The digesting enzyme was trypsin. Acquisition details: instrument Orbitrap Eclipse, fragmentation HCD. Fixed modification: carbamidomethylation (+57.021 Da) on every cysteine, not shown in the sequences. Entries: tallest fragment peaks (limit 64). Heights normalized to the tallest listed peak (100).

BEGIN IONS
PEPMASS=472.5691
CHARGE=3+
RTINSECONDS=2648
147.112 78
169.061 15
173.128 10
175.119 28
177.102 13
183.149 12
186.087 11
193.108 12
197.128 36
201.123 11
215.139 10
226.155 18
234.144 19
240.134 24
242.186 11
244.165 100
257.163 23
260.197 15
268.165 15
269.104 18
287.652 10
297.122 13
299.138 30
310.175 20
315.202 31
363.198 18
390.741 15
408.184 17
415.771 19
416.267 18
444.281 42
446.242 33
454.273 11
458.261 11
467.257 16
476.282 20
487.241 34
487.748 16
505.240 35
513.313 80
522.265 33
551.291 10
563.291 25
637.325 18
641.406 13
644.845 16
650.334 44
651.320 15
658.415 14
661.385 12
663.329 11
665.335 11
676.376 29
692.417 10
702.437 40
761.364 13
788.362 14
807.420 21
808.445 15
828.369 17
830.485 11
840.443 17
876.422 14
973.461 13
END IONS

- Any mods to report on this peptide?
  No, there is none to report.

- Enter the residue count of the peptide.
  A total of 13 residues.

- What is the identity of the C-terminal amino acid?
  Lysine, K.

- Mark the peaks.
  y1 147.112
b2-H2O 169.061
y2-H2O 226.155
y2 244.165
b3-H2O 297.122
y3 315.202
y4 446.242
y9²⁺ 487.241
b5-H2O 522.265
y10²⁺ 551.291
b6 637.325
y6 650.334
y7-H2O 761.364
y8 876.422

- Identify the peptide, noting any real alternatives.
  EGQKPPEGFMAPK (99%)

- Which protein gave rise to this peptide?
  Bifunctional 3'-phosphoadenosine 5'-phosphosulfate synthase 1 (LOC118238042, A0A8C2MWZ9), residues 597 to 609 (shared; other genes: 1).

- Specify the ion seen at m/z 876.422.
  At m/z 876.422: y8, corresponding to the last 8 residues (PEGFMAPK), charge 1+.

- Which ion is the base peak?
  The identity of the m/z 244.165 peak is y2: the last 2 residues (PK), charge 1+.